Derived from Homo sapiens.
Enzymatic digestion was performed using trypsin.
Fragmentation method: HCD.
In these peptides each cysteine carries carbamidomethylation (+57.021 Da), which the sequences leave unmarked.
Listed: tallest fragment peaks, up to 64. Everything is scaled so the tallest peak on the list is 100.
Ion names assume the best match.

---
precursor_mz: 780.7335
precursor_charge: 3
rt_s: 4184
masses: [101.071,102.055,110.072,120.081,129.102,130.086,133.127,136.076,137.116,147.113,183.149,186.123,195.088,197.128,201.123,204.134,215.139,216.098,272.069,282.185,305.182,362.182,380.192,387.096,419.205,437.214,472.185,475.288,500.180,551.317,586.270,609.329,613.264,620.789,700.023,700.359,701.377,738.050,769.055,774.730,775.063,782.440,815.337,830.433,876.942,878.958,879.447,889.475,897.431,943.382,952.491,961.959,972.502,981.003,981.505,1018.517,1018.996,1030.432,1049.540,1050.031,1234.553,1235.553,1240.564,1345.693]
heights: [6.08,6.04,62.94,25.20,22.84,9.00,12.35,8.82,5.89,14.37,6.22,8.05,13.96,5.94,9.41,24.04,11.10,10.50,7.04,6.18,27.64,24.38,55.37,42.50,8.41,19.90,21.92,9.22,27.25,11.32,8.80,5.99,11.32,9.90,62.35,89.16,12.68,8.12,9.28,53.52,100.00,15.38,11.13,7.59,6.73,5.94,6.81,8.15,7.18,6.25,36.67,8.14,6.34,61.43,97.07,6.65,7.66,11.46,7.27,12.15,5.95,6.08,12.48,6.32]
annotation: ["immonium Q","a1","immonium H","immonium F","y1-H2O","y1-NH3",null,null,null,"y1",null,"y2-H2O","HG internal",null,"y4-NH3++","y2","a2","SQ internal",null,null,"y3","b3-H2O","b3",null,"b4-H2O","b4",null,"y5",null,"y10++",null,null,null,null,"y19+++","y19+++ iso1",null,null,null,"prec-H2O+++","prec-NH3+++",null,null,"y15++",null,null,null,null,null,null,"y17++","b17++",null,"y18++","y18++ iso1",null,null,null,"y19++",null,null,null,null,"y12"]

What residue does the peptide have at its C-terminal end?
Lysine, i.e. K.

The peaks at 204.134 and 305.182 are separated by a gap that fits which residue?
The difference is 101.048, which corresponds to threonine (T), residue mass 101.048.

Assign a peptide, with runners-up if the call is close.
  ELHGPFSQVEDLERVEGITGK (prob. 99%)